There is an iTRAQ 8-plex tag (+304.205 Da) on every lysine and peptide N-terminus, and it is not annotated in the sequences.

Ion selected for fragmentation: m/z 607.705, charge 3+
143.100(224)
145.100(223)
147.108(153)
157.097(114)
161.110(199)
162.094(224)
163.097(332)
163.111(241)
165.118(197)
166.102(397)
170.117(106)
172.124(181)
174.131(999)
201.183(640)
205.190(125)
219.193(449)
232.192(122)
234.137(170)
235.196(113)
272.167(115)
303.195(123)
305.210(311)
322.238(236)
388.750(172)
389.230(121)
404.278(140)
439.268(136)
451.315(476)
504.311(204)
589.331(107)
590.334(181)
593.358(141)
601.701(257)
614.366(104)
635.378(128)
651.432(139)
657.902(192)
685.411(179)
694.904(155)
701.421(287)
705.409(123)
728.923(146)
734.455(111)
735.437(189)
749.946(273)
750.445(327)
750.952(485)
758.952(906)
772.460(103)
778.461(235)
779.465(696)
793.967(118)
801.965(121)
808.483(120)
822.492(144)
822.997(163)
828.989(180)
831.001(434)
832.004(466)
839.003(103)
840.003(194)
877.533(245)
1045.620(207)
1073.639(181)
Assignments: -
Suggested sequence: no confident match
Measured neutral mass: 1820.093 Da

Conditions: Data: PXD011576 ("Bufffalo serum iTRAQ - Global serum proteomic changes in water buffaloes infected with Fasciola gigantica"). The analysed material came from Bos taurus. The study examines how infection with the liver fluke Fasciola gigantica changes the serum proteome of water buffaloes, in search of diagnostic biomarkers. Infected and mock-infected buffaloes were sampled at 3, 42 and 70 days post-infection, and pooled serum samples were compared by iTRAQ 8-plex labelling. Selected proteins were then validated by PRM. Experimental condition: material: serum; extract: abundant protein depletion (ProteoMiner), tryptic peptides. The proteins underwent trypsin digestion. Instrument = LTQ Orbitrap; fragmentation = HCD.